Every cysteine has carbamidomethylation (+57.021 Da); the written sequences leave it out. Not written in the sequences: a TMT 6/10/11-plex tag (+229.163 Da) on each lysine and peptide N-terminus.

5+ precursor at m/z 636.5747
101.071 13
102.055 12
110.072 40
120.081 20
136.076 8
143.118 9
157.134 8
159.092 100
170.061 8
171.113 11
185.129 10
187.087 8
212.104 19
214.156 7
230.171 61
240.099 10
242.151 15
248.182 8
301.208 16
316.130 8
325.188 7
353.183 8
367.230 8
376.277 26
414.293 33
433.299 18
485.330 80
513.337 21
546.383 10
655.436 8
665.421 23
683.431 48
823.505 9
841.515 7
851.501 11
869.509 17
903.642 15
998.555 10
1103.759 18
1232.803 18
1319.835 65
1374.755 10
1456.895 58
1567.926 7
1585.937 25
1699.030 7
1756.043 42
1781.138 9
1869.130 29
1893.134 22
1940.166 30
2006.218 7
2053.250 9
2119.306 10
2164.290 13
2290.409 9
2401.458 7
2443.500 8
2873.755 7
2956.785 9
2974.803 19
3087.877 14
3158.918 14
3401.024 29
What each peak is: {"101.071": "imm. Q", "102.055": "imm. E", "110.072": "imm. H", "143.118": "internal LG-CO", "157.134": "internal LA-CO", "159.092": "imm. W", "171.113": "internal LG", "185.129": "internal LA", "214.156": "internal QL-CO", "230.171": "cleaved tag", "242.151": "internal QL", "301.208": "b1", "316.130": "internal WE", "376.277": "y1", "414.293": "b2", "433.299": "y2", "485.330": "b3", "546.383": "y3", "655.436": "a5", "665.421": "b5-H2O", "683.431": "b5", "841.515": "a6", "851.501": "b6-H2O", "869.509": "b6", "903.642": "y4", "998.555": "b7", "1103.759": "y6", "1232.803": "y7", "1319.835": "y8", "1456.895": "y9", "1567.926": "y10-H2O", "1585.937": "y10", "1699.030": "y11", "1756.043": "y12", "1869.130": "y13", "1940.166": "y14", "2053.250": "y15", "2164.290": "y16-NH3"}
Best match: ALAPTWEQLALGLEHSETVKIGK
Confidence: confident, 99%
Mods: only the fixed ones; Elemental formula: C137[13C]12H243N32[15N]3O40; Calculated mass: 3177.8370 Da; Precursor error: +0.0 ppm; Bonds covered: 20 of 22; From protein: Thioredoxin domain-containing protein 5 (TXNDC5, Q8NBS9); Residues: 222-244; Taxon: Homo sapiens; Order taken from the database: P4-T5, T18-V19

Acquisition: Species sampled: Homo sapiens. Experimental condition: strain: iPSC line with NKX2-1 GFP and SFTPC tdTomato reporters; material: iPSC-derived alveolar epithelial type 2 cells; genotype: doxycycline-inducible KRAS G12D in AAVS1; extract: whole proteome; tmt mix: doxycycline vs vehicle. Proteolysis was carried out with trypsin. Spectrometer: Q Exactive HF-X. Fragment m/z values are singly charged equivalents where a charge could be assigned, and as recorded otherwise.